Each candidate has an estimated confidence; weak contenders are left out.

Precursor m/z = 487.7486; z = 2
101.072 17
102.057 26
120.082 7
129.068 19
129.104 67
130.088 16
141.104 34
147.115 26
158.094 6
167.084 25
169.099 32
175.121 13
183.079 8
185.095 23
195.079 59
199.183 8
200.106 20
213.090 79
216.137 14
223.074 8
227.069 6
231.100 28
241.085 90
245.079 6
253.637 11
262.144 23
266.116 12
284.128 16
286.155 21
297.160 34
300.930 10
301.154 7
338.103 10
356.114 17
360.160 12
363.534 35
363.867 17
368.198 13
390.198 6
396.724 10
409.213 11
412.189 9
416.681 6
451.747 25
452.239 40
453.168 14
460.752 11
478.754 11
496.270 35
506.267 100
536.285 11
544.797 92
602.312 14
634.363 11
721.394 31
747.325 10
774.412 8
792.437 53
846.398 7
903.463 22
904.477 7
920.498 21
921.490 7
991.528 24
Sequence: KVMDYYR (confidence 90%)
Elemental formula: C44H67N11O12S
Monoisotopic mass: 973.4691 Da
Precursor mass error: +13.8 ppm
Matched intensity: 2%
Taxon: Leuconostoc gasicomitatum
Ions assigned: 158.09 = y1-NH3, 175.12 = y1, 747.33 = y5, 846.40 = y6

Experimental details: Conditions of this sample: material: bacterial cells; medium: meat simulation medium; time: exponential growth phase. The digesting enzyme was trypsin. Note that the data were acquired on Q Exactive HF-X with HCD fragmentation.